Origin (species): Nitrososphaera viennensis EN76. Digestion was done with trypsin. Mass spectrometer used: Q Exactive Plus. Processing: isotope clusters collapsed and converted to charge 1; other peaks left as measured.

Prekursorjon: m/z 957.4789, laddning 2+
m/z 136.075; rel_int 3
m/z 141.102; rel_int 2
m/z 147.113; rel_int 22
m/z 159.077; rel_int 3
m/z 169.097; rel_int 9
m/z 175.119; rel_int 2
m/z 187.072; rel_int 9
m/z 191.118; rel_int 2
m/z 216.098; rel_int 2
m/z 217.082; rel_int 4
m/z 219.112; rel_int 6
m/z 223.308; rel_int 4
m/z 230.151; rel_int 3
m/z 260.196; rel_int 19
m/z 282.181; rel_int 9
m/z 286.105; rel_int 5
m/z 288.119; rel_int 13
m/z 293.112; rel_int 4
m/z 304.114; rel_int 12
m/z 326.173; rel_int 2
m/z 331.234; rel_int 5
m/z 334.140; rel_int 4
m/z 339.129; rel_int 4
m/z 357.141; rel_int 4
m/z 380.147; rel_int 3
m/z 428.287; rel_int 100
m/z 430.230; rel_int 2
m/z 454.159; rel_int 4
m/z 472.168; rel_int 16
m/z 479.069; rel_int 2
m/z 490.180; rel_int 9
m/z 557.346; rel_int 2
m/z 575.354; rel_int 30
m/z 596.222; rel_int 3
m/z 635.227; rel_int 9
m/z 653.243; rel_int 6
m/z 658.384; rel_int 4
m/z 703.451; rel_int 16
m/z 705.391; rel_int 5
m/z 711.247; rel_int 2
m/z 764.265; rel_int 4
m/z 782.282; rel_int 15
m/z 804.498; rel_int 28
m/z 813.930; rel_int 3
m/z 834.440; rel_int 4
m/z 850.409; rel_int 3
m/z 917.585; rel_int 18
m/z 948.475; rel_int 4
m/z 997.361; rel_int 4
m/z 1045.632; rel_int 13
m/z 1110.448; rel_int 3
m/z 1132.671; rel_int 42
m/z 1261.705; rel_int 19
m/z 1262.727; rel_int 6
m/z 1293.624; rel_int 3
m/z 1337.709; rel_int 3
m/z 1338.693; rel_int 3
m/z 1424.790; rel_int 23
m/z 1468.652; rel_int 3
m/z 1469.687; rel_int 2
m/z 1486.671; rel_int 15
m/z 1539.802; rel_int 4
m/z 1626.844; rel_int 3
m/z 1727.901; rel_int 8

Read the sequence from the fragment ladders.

At charge 2+, a precursor m/z of 957.4789 gives a neutral mass of 1912.943 Da.

Series: y; read from: C-terminus; start: water plus a proton (19.018):
y1 147.113: +128.095 = K
y2 260.196: +113.083 = L/I
y3 331.234: +71.038 = A
y4 428.287: +97.053 = P
y5 575.354: +147.067 = F
y6 703.451: +128.097 = K
y7 804.498: +101.047 = T
y8 917.585: +113.087 = L/I
y9 1045.632: +128.047 = Q
y10 1132.671: +87.039 = S
y11 1261.705: +129.034 = E
y13 1539.802: +278.097 = a gap, perhaps D + Y, or F + M
y14 1626.844: +87.042 = S
y15 1727.901: +101.057 = T
Taking the last y ion from MH+ leaves 186.05 = a gap, perhaps A + D, or E + G

The b series goes from the N-terminus, and its starting value is a proton (1.007):
b 187.072: +186.065 = a gap, perhaps W, or A + D, or E + G
b 288.119: +101.047 = T
b 490.180: +202.061 = a gap, perhaps A + M, or D + S
b 653.243: +163.063 = Y
b 782.282: +129.039 = E
b 997.361: +215.079 = a gap, perhaps N + T, or Q + S
b 1110.448: +113.087 = L/I
b 1486.671: +376.223 = a gap that this step does not resolve

Given the precursor mass, the b ion at 490.180 and the y ion at 1539.802 break bonds that are 115.02 apart: D

From these steps alone: {186.065}TSDYESQLTKFPALK. Each L may be isoleucine.

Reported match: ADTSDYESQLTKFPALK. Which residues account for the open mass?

AD weighs 186.064, for the gap of 186.065.
Whole peptide: calculated 1912.942 Da, measured 1912.943.

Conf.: very high, 99%
Fragment annotation: imm(Y) = 136.075, int PA-CO = 141.102, y1+ = 147.113, a2+ = 159.077, int PA = 169.097, b2+ = 187.072, int SQ = 216.098, int DT = 217.082, int TK = 230.151, y2+ = 260.196, int PAL = 282.181, int DTS-H2O = 286.105, b3+ = 288.119, int YE = 293.112, int DTS = 304.114, y3+ = 331.234, b4-H2O+ = 357.141, int YES = 380.147, y4+ = 428.287, int SQLT = 430.230, b5-H2O+ = 472.168, b5+ = 490.180, y5+ = 575.354, b6-H2O+ = 635.227, b6+ = 653.243, y6+ = 703.451, b7-H2O+ = 764.265, b7+ = 782.282, y7+ = 804.498, y14++ = 813.930, y8+ = 917.585, precursor-H2O++ = 948.475, b9+ = 997.361, y9+ = 1045.632, b10+ = 1110.448, y10+ = 1132.671, y11+ = 1261.705, y12+ = 1424.790, b13-H2O+ = 1468.652, b13+ = 1486.671, y13+ = 1539.802, y14+ = 1626.844, y15+ = 1727.901